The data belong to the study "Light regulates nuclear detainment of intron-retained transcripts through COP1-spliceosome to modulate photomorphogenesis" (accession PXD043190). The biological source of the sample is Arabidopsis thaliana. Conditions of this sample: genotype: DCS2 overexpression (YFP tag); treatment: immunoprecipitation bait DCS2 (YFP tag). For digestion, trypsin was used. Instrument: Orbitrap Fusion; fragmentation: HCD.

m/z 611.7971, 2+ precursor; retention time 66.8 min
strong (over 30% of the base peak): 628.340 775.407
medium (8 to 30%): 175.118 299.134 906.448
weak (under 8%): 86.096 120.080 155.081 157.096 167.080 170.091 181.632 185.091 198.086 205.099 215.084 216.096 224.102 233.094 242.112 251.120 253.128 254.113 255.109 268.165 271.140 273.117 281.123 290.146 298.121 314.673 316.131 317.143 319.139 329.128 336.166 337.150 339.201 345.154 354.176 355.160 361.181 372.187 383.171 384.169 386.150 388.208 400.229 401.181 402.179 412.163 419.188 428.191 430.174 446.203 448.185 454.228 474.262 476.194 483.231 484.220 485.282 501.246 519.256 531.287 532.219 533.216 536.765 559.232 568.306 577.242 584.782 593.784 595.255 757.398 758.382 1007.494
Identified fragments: 175.118 is y1 +R, 290.146 is y2 +D, 361.181 is y3 +A, 474.262 is y4 +I, 531.287 is y5 +G, 628.340 is y6 +P, 314.673 is y6(2+), 775.407 is y7 +F, 388.208 is y7(2+), 906.448 is y8 +M, 1007.494 is y9 +T, 216.096 is b3 +GGT, 317.143 is b4 +T, 448.185 is b5 +M, 595.255 is b6 +F, 273.117 is y2-17, 757.398 is y7-18, 758.382 is y7-17, 198.086 is b3-18, 299.134 is b4-18, 430.174 is b5-18, 577.242 is b6-18, 155.081 is internal-PG, 205.099 is internal-TM-28, 215.084 is internal-TM-18, 233.094 is internal-TM, 268.165 is internal-PGI, 339.201 is internal-PGIA, 454.228 is internal-PGIAD, 86.096 is Imm-L/I, 120.080 is Imm-F
Possible peptides:
1. GGTTMFPGIADR, 99%
Mods: none | Formula: C52H83N15O17S | Theoretical neutral mass: 1221.5812 Da | Mass error: -1.3 ppm | Bond coverage: 9 of 11 | Neutral mass: 1221.580 Da | Specificity: one end was not made by the enzyme | Stretches of unproven order: G1-T3